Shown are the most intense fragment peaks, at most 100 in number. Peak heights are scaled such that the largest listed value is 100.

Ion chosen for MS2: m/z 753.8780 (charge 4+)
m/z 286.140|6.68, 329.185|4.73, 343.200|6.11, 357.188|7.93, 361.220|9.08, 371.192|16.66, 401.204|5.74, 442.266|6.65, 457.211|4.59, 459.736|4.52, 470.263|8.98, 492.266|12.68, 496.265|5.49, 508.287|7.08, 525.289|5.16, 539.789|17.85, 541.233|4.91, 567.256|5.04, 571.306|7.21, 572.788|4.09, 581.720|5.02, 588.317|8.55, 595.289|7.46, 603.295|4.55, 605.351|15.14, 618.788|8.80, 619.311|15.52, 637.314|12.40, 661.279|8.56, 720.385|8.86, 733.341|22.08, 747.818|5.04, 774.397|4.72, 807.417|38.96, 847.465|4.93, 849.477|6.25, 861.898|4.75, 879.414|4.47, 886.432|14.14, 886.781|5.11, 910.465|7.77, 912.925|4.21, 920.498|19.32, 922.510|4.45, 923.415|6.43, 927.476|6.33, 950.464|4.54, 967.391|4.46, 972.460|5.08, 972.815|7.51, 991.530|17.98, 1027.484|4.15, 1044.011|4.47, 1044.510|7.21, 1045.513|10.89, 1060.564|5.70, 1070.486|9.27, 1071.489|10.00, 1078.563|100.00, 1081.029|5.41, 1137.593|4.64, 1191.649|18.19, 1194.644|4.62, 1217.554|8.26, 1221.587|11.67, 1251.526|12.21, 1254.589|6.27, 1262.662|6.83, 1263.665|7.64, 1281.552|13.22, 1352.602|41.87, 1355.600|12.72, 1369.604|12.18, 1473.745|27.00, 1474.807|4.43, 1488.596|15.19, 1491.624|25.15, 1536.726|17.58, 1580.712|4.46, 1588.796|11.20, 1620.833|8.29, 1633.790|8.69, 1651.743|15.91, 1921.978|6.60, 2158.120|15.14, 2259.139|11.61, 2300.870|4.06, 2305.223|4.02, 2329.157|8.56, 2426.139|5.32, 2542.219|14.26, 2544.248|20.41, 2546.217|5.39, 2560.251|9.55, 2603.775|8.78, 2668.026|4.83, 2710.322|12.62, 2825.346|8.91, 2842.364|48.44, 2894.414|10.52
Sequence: VADALTNAVAHVDDM(+15.99)PNALSALSDLHAHK
P(correct): 0.99
Modifications: oxidation on M15
Molecular formula: C128H206N38O44S
Theoretical neutral mass: 3011.4771 Da
Mass error: +1.9 ppm
Explained intensity: 41%
Backbone bonds with an ion: 16 of 28
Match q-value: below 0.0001
Protein: Hemoglobin subunit alpha (HBA1, P69905)
Residues: 63-91
Organism: Homo sapiens
Interpreted peaks:
492.266 y4
605.351 y5
720.385 y6
807.417 y7
920.498 y8
991.530 y9
496.265 y9^2+
1078.563 y10
539.789 y10^2+
1191.649 y11
1262.662 y12
1620.833 y15
1044.011 y19^2+
1221.587 y23^2+
2842.364 y27
286.140 b3
470.263 b5
571.306 b6
886.781 b26^3+
588.317 y5-NH3
1060.564 y10-H2O
2710.322 y26-NH3
2825.346 y27-NH3
442.266 a5
329.185 internal-LTN
343.200 internal-ALSA
371.192 internal-ADAL
401.204 internal-DALT
1044.510 y19^2+ iso1
1263.665 y12 iso1

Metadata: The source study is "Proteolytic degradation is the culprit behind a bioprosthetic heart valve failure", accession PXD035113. The specimen is from Homo sapiens. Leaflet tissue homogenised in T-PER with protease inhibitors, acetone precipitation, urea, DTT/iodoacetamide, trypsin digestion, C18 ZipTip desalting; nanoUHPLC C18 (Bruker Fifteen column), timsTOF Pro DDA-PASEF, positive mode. Cleaved with trypsin.